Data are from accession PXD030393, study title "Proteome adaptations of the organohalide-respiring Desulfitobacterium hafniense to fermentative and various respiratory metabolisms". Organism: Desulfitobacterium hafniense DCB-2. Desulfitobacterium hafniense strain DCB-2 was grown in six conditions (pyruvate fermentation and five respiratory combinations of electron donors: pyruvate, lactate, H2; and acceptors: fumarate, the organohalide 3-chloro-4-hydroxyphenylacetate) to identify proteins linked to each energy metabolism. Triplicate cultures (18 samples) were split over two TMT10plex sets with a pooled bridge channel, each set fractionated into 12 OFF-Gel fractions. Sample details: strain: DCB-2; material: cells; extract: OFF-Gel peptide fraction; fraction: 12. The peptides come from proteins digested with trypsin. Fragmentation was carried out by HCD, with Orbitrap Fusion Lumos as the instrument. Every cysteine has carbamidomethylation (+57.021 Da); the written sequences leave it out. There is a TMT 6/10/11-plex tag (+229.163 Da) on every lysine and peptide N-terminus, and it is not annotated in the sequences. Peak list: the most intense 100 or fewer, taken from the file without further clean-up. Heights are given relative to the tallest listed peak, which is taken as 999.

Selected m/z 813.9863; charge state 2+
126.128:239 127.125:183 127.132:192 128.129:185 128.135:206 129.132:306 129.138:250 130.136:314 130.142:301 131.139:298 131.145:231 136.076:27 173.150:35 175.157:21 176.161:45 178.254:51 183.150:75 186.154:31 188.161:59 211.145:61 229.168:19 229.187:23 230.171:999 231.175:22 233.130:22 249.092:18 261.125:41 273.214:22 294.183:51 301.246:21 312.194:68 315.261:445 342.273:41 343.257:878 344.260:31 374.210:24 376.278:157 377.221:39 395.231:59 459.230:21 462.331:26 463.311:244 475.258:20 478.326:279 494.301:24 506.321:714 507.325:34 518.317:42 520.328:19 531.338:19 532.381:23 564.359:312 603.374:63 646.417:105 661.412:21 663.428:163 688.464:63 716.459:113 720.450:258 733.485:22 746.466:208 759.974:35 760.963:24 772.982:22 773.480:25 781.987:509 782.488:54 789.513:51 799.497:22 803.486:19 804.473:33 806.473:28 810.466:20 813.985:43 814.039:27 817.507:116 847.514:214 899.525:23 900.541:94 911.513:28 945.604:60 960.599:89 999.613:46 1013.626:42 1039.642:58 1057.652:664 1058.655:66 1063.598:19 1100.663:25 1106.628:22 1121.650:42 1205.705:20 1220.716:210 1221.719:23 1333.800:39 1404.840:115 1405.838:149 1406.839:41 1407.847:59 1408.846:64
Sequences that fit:
1. LYPLTM(+15.99)VTSK (0.99)
Formula: C69[13C]8H129N13[15N]2O20S
Calculated monoisotopic mass: 1625.9468 Da
Precursor error: +6.9 ppm
Bonds covered: 9 of 9
Measured neutral mass: 1625.958 Da
Stretches of unproven order: none
Fragment ions:
reporter ion: 126.128
reporter ion: 127.125
reporter ion: 127.132
reporter ion: 128.129
reporter ion: 128.135
reporter ion: 129.132
reporter ion: 129.138
reporter ion: 130.136
reporter ion: 130.142
reporter ion: 131.139
reporter ion: 131.145
imm. Y: 136.076
tag ion: 230.171
tag ion M+1: 231.175
int PLT-H2O: 294.183
int PLT: 312.194
a1: 315.261
b1: 343.257
b1 M+1: 344.260
int YPL: 374.210
y1: 376.278
int PLTM(+15.99): 459.230
y2: 463.311
int YPLT: 475.258
a2: 478.326
b2: 506.321
b2 M+1: 507.325
y3: 564.359
b3: 603.374
y4: 663.428
a4: 688.464
b4: 716.459
y5-CH4SO: 746.466
precursor-CH4SO^2: 781.987
precursor-CH4SO^2 M+1: 782.488
a5: 789.513
b5-H2O: 799.497
y5: 810.466
precursor^2: 813.985
b5: 817.507
y6-CH4SO: 847.514
b6-CH4SO: 900.541
y6: 911.513
y7-CH4SO: 960.599
b7-CH4SO: 999.613
y8-CH4SO: 1057.652
y8-CH4SO M+1: 1058.655
b8-CH4SO: 1100.663
y8: 1121.650
y9-CH4SO: 1220.716
y9-CH4SO M+1: 1221.719